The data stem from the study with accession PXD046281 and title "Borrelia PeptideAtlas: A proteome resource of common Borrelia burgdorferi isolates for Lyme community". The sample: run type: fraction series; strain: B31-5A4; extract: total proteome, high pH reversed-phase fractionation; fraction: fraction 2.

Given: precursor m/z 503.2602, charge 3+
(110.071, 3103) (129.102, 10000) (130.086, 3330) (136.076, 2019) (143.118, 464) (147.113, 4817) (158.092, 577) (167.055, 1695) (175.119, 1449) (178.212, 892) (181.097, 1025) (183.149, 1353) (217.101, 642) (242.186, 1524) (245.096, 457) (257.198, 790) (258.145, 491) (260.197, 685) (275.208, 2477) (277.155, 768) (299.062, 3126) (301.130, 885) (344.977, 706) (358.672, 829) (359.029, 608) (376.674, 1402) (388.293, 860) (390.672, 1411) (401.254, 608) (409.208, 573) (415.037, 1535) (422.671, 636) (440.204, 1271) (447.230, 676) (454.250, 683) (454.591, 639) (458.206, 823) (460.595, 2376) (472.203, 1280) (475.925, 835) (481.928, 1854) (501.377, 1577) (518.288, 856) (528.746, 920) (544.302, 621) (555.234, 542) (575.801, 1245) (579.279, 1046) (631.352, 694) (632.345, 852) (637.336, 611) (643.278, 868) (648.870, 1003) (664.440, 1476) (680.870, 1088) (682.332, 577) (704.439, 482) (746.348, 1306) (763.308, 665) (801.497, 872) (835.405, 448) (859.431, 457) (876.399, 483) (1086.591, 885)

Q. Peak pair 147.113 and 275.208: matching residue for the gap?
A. The interval measures 128.095 and matches lysine (K), residue mass 128.095.

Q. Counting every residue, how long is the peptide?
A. 12 residues long.

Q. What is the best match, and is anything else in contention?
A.
1. M(ox)PIDSM(ox)HYILKK [confident, 99%]

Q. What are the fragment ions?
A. 129.10 [y1-H2O], 147.11 [y1], 130.09 [y1-NH3], 110.07 [Imm-H], 275.21 [y2], 136.08 [Imm-Y], 481.93 [p-CH4SO+++], 501.38 [y4], 664.44 [y5], 575.80 [y9++], 680.87 [y11++], 181.10 [b2-CH4SO], 648.87 [y11-CH4SO++], 1086.59 [y9-CH4SO], 801.50 [y6], 643.28 [b6-CH4SO], 388.29 [y3], 518.29 [y8++], 632.35 [y10++], 257.20 [y2-H2O], 454.25 [y11+++], 217.10 [a2], 454.59 [y11+++ 13C], 422.67 [b7++], 401.25 [y6++], 409.21 [b4-CH4SO], 245.10 [b2]